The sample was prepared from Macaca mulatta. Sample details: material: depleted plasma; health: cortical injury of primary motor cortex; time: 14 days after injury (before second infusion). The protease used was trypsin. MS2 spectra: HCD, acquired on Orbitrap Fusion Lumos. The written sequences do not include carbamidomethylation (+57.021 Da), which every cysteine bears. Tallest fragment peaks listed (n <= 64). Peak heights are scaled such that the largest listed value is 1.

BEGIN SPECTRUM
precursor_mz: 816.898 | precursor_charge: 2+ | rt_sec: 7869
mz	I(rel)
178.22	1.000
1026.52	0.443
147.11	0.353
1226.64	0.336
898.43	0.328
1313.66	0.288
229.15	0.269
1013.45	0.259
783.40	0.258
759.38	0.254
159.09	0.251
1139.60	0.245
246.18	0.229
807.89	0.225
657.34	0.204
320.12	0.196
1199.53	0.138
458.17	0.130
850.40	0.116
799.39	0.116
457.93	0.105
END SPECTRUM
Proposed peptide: DGFSSLKDYWSTVK [99%]
Mods: none
Formula: C75H109N17O24
Calculated monoisotopic mass: 1631.7831 Da
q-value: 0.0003
Protein's organism: Macaca mulatta
Precursor neutral mass: 1631.781 Da
Order taken from the database: G2-F3, S11-T12
Explained peaks:
y_8: 1026.52
y_1: 147.11
y_10: 1226.64
y_7: 898.43
y_11: 1313.66
y_2-17: 229.15
b_9: 1013.45
y_6: 783.40
y_13^2: 759.38
imm(W): 159.09
y_9: 1139.60
y_2: 246.18
precursor-18^2: 807.89
y_11^2: 657.34
b_3: 320.12
b_10: 1199.53